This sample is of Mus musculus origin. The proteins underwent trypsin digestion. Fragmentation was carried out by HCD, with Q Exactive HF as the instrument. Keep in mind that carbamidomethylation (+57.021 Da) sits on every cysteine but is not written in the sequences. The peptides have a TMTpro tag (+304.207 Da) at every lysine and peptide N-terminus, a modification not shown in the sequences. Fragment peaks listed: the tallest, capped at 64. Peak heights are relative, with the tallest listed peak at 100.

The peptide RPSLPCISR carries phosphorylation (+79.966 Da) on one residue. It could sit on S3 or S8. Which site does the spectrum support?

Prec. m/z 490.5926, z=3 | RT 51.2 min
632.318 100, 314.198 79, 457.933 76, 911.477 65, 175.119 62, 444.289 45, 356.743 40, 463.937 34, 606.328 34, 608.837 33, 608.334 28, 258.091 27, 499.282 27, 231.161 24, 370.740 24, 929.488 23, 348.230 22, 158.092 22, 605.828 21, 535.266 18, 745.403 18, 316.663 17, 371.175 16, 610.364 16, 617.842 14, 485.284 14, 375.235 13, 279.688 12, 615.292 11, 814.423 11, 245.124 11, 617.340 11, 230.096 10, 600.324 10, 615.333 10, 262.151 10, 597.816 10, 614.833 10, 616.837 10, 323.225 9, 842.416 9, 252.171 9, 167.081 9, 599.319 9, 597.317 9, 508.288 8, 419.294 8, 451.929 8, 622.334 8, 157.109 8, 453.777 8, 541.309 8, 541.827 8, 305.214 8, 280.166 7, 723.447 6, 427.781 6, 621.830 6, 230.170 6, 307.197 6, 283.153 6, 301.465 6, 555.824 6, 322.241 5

Localized to S3: RPS[+79.9663]LPCISR. The observation of y4 at 535.266, y5 at 632.318 and y6 at 745.403 is consistent with S3 and inconsistent with S8.

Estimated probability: 99%
Peak annotations: 632.318 -> y5, 314.198 -> b3-H3PO4++, 457.933 -> precursor-H3PO4+++, 911.477 -> y8-H3PO4, 175.119 -> y1, 258.091 -> int. PC, 499.282 -> b6-H3PO4++, 231.161 -> b1++, 370.740 -> b4-H3PO4++, 158.092 -> y1-NH3, 535.266 -> y4, 745.403 -> y6, 316.663 -> y5++, 371.175 -> int. LPC, 375.235 -> y3, 279.688 -> b2++, 615.292 -> y5-NH3, 814.423 -> y7-H3PO4, 245.124 -> y2-NH3, 230.096 -> int. PC-CO, 262.151 -> y2, 157.109 -> y1-H2O, 305.214 -> cleaved tag, 555.824 -> b7-H3PO4++